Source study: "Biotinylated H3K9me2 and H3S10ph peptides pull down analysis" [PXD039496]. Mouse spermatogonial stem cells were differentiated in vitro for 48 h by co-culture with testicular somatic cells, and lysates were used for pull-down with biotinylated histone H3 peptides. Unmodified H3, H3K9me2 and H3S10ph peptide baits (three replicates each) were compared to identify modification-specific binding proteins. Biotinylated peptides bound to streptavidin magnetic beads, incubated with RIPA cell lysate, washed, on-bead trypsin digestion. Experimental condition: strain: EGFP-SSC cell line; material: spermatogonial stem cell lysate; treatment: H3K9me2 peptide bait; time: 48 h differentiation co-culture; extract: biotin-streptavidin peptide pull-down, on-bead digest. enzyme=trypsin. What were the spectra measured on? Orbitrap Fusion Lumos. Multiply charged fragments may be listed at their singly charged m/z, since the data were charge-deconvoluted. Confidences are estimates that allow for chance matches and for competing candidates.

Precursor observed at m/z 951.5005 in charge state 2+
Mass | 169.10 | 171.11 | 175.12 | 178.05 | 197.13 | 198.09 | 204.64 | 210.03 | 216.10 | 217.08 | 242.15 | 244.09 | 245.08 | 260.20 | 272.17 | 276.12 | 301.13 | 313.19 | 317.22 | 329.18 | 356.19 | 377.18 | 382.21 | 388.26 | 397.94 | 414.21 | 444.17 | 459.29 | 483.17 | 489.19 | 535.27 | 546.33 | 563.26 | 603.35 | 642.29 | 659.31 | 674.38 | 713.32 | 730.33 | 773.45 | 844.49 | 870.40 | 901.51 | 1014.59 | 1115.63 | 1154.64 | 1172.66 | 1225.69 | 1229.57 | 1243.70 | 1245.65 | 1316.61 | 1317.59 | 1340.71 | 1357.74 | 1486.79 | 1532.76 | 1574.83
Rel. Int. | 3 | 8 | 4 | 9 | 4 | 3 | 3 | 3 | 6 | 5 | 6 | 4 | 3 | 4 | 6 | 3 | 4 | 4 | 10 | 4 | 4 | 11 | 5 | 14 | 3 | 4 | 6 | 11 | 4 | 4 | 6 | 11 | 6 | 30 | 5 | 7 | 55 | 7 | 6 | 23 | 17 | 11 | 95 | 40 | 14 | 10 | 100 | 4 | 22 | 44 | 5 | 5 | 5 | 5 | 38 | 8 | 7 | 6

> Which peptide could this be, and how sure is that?
#1 LGASSENAGTLGAVAGSAAGLK (99%)

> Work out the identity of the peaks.
mz,ion
260.20,y2
317.22,y3
388.26,y4
459.29,y5
546.33,y6
603.35,y7
674.38,y8
773.45,y9
844.49,y10
901.51,y11
1014.59,y12
1115.63,y13
1172.66,y14
1243.70,y15
1357.74,y16
1486.79,y17
171.11,b2
242.15,b3
329.18,b4
659.31,b7
730.33,b8
1154.64,y14-H2O
1225.69,y15-H2O
1340.71,y16-NH3
870.40,b10-H2O
198.09,internal GAS-H2O
216.10,internal GAS
217.08,internal SE
244.09,internal EN
313.19,internal AAGL

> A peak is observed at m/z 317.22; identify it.
Ion: y3. m/z: 317.22. Corresponds to the last 3 residues (GLK), charge 1+.

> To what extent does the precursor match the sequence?
The computed m/z is 951.5000; the error is therefore +0.5 ppm.